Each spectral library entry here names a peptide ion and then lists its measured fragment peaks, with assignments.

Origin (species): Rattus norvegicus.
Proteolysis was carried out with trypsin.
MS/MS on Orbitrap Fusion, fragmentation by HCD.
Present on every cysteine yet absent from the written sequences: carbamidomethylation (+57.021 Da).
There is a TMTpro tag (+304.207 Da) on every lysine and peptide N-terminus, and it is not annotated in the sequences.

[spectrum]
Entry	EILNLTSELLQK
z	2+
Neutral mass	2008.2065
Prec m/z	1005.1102
M/Z,Relative intensity (%),ion
120.0808,4.4,
136.0757,5.8,
173.4988,49.1,
173.5034,4.1,
179.1696,4.3,
197.1287,5.1,
200.1395,4.9,
207.1125,4.2,
225.1963,6.1,
230.1702,31.6,
232.1768,10.2,
243.1338,4.7,EL internal
305.2146,36.5,tag ion
323.2249,6.8,
341.2185,5.2,ILN internal
348.2566,20.1,
353.1820,8.7,
388.2879,16.7,
406.2622,10.9,a1
431.2124,4.2,LTSE internal
434.2570,100.0,b1
451.3199,73.1,y1
452.2513,5.7,
454.2277,5.2,
475.7405,5.0,
494.8041,7.1,
519.3463,8.8,a2
546.3372,4.2,
547.3411,47.2,b2
556.1301,4.1,
561.3685,5.8,y2-H2O
562.3524,13.3,y2-NH3
579.3786,42.8,y2
632.4290,7.6,a3
660.4250,44.2,b3
692.4626,28.3,y3
746.4730,8.0,a4
774.4674,56.2,b4
805.5453,18.2,y4
848.4910,5.0,
852.9351,4.0,
859.5545,6.4,a5
887.5512,35.8,b5
934.5909,7.0,y5
970.5884,4.7,b6-H2O
988.5987,11.8,b6
996.5985,14.0,prec-NH3 2+
1021.6207,14.1,y6
1040.6075,4.7,
1057.6158,6.2,b7-H2O
1075.6310,4.6,b7
1076.6178,5.6,
1082.3571,3.9,
1122.6677,18.5,y7
1186.6636,8.6,b8-H2O
1204.6736,26.1,b8
1235.7529,9.2,y8
1317.7577,15.9,b9
1349.7882,9.7,y9
1430.8379,6.0,b10
1462.8743,4.1,y10
1575.9639,4.5,y11
1848.0791,8.8,
1853.0911,9.1,
Match probability: 99%

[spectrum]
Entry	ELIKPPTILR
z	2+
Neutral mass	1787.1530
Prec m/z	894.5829
M/Z,Relative intensity (%),ion
173.4990,18.0,
175.1189,41.0,y1
230.1701,34.1,
232.1767,8.2,
233.1802,15.0,
288.2031,5.7,y2
305.2142,42.4,tag ion
323.2248,5.1,
335.2033,8.1,
388.2879,19.6,
406.2617,15.1,a1
409.2444,6.4,PPTI internal
434.2567,54.5,b1
451.3196,10.7,
519.3460,6.2,a2
520.2963,13.2,
522.3279,5.3,PPTIL internal
546.8676,9.5,
547.3409,30.2,b2
547.3683,11.4,
555.8146,10.2,
621.9177,5.5,
636.4076,8.8,
660.4247,25.2,b3
669.3998,5.6,
678.4593,9.6,
679.4136,17.0,y6-NH3
694.9459,6.1,
696.4397,60.0,y6
751.4874,4.8,
808.0288,5.5,
865.0681,5.4,
873.0713,5.6,
886.0790,7.9,
886.5727,17.9,
932.5910,8.9,
935.6020,7.3,
936.6032,7.8,
937.6096,10.4,
938.6095,10.8,
1065.7341,5.3,
1092.7261,15.7,b4
1093.7302,21.4,b4 iso1
1128.7413,12.2,y7
1129.7446,20.9,
1241.8267,7.0,y8
1242.8284,11.3,
1354.9081,4.8,y9
1355.9125,31.6,
1484.9542,9.5,
1556.9941,5.7,
1559.9995,15.6,
1611.0020,7.0,
1611.9982,8.7,
1615.0192,8.6,
1616.0182,10.1,
1617.0209,15.9,
1628.0255,50.2,
1629.0248,87.0,
1632.0361,67.8,
1633.0402,78.2,
1634.0425,100.0,
1658.0261,4.9,
1660.0316,5.2,
Match probability: 99%